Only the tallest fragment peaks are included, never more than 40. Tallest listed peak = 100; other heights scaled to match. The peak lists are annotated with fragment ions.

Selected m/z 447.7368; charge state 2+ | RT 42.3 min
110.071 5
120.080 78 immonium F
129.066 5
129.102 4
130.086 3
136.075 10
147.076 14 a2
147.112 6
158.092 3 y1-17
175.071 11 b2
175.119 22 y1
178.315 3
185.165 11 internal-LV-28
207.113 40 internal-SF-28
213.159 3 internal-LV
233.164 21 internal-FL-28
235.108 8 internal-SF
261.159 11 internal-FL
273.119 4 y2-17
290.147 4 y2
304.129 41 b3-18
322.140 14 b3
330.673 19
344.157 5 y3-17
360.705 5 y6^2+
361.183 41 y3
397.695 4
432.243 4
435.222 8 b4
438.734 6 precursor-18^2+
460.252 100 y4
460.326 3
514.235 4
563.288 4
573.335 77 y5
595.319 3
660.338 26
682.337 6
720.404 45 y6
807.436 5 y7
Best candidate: SSFLVADR
Posterior probability: 99%
Modifications: none
Calculated mass: 893.4607 Da
Bonds covered: 7 of 7
Termini: one end was not made by the enzyme
Order not fixed by the main ion series: none

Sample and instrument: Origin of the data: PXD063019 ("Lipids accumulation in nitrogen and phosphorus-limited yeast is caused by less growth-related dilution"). Organisms in this study: Yarrowia lipolytica and Rhodotorula toruloides. The sample: strain: IFO0880; material: cells; method: label-free data-dependent acquisition, Orbitrap Fusion Lumos. enzyme=trypsin. The peptide ions were fragmented by HCD.